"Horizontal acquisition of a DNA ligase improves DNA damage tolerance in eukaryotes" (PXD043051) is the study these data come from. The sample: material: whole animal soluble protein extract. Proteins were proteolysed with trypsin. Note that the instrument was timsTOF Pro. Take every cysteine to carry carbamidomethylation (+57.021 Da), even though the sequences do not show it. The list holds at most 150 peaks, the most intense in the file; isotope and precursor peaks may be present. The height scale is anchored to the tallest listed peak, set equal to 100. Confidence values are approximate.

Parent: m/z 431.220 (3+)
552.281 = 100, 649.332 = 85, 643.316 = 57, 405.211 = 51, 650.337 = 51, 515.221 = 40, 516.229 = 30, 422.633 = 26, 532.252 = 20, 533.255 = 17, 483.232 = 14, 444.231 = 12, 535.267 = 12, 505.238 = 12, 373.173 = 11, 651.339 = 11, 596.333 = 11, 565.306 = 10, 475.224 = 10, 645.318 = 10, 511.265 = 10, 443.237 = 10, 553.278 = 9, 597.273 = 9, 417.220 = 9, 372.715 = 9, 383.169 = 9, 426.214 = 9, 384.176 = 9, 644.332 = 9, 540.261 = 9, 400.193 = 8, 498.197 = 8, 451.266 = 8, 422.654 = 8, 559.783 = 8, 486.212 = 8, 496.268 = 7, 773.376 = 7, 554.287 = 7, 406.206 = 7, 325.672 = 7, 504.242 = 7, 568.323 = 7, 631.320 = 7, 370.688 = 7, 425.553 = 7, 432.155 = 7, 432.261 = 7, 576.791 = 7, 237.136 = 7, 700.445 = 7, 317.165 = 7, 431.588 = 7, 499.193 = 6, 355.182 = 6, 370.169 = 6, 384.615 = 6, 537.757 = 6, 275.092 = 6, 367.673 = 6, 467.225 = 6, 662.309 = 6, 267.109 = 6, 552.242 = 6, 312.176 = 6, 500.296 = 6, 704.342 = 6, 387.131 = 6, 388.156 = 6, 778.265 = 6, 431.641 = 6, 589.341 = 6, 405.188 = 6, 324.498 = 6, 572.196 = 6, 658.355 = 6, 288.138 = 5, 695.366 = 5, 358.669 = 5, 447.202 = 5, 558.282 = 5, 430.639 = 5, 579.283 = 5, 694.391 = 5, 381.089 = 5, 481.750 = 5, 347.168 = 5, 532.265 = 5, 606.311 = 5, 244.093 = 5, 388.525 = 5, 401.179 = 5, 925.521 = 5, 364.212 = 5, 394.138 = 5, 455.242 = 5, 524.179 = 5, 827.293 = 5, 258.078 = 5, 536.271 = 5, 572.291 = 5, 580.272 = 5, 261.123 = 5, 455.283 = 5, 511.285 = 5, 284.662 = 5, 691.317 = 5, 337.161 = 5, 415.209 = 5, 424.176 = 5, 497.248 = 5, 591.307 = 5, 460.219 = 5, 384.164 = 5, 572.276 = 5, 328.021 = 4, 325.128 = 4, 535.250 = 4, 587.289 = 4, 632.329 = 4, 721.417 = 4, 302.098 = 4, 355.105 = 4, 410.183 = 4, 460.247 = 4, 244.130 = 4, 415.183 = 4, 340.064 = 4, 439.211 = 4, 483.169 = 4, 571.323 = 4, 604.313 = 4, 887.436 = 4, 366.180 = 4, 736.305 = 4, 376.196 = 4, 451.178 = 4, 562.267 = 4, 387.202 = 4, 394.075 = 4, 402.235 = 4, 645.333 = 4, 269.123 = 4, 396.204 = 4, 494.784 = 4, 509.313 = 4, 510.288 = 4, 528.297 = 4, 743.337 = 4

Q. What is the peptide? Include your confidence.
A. DRQDKPFTER, very strong, 98%

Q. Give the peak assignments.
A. 405.21 y3 | 552.28 y4 | 649.33 y5 | 400.19 b3 | 515.22 b4 | 643.32 b5 | 370.69 b6 2+ | 887.44 b7 | 444.23 b7 2+ | 387.20 y3-H2O | 535.25 y4-NH3 | 631.32 y5-H2O | 383.17 b3-NH3 | 498.20 b4-NH3 | 632.33 y5-H2O M+1 | 650.34 y5 M+1 | 651.34 y5 M+2